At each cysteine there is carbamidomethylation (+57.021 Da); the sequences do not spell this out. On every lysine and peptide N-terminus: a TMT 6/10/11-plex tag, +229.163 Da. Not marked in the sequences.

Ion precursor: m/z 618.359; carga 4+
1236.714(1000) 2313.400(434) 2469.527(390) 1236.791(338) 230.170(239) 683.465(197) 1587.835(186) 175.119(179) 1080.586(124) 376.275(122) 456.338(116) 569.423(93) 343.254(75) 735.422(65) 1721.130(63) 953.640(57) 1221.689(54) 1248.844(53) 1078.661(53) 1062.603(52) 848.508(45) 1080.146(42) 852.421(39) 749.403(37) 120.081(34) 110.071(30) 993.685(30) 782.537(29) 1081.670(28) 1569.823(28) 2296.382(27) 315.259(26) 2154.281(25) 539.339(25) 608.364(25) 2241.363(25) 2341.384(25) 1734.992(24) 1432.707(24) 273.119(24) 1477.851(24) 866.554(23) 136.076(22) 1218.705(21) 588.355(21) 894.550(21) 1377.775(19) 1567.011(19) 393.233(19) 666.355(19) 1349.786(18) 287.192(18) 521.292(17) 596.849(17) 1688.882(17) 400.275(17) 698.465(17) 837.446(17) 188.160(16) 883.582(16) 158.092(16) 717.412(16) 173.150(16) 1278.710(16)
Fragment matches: 376.28 is y1; 608.36 is y3; 1587.84 is y12; 1688.88 is y13; 343.25 is b1; 456.34 is b2; 569.42 is b3; 683.47 is b4; 782.54 is b5; 883.58 is b6; 1734.99 is b14; 1569.82 is y12-H2O; 866.55 is b6-NH3; 315.26 is a1; 666.36 is int PTVRPD; 230.17 is whole tag
Sequences that fit:
1. LLLNVTPTVRPDADQMTK (secure)
Calculated mass: 2469.4031 Da
Bonds covered: 9 of 17
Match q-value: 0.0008
Protein: SCY1-like protein 2 (SCYL2, Q6P3W7)
Residues: 306-323

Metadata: This one is from Homo sapiens. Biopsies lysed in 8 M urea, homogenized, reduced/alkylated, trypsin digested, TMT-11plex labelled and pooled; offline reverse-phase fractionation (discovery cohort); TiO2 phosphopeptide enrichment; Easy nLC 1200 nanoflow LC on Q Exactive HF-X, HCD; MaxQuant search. Sample conditions: material: esophageal biopsy; multiplexed: Barrett's esophagus, paired adjacent normal and non-Barrett's control biopsies. Digestion protease: trypsin. Data acquired on Q Exactive HF-X. The software merged each recognised isotope cluster into one peak at charge 1.